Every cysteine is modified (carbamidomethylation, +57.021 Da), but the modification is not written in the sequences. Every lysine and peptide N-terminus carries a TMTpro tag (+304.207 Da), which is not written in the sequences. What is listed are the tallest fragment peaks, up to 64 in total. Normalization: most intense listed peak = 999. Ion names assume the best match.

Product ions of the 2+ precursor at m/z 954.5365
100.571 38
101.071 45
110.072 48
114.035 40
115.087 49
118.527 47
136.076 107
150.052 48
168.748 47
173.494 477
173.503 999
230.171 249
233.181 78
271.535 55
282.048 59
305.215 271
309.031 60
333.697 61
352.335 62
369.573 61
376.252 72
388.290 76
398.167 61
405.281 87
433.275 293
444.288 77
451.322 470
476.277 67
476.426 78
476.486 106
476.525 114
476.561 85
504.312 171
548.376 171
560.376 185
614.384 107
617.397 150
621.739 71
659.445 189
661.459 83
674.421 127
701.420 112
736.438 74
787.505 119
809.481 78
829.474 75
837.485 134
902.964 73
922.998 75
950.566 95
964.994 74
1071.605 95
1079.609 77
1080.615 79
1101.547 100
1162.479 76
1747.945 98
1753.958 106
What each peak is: 101.071 -> imm Q; 136.076 -> imm Y; 305.215 -> whole tag; 405.281 -> a(1); 433.275 -> b(1); 451.322 -> y(1); 504.312 -> b(2); 614.384 -> y(2); 617.397 -> b(3); 674.421 -> b(4); 701.420 -> y(3); 829.474 -> y(4); 837.485 -> b(5); 950.566 -> b(6); 1071.605 -> y(6); 1079.609 -> b(7); 1080.615 -> b(7) 13C
Peptide call: QALGYLEQSYK [99%]
Elemental formula: C75[13C]14H140N16[15N]4O25 | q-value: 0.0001 | Protein: Nuclear pore complex protein Nup93 (Nup93, Q8BJ71) | Residues: 257-267 | Species: Mus musculus | Residues the ladder does not order: none

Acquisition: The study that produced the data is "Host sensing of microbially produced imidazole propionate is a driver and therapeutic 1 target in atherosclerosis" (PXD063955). The material is from Mus musculus. The protease used was trypsin. Precursors were fragmented using HCD; instrument: Orbitrap Fusion.